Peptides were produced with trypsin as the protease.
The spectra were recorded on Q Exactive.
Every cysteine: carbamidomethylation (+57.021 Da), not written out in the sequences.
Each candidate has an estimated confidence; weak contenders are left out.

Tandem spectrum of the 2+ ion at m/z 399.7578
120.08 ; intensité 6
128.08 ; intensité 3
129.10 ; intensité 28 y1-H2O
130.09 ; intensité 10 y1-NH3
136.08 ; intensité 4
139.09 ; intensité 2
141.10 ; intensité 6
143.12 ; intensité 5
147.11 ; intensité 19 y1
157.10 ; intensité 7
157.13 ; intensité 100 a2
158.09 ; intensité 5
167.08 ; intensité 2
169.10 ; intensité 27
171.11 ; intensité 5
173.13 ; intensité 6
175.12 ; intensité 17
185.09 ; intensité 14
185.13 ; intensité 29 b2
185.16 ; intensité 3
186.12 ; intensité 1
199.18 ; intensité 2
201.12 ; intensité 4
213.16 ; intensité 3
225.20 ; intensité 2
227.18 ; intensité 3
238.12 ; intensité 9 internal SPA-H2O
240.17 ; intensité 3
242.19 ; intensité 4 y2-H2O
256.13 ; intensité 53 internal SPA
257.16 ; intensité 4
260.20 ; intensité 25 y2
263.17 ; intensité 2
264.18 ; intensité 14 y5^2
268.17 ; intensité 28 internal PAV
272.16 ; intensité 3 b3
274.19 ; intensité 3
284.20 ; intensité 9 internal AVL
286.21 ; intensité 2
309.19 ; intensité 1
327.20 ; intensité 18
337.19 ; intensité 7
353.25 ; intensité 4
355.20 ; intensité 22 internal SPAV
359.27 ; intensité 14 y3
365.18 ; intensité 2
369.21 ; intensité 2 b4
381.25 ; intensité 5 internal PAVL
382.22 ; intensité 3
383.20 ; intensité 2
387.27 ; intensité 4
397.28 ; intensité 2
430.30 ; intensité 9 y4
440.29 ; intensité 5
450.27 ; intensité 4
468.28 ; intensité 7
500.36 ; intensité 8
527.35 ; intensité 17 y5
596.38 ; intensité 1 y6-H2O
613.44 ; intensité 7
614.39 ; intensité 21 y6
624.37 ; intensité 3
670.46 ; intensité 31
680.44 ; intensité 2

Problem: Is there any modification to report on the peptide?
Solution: None.

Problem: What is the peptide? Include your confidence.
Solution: ALSPAVLK
How sure: 0.99
Also possible: n/a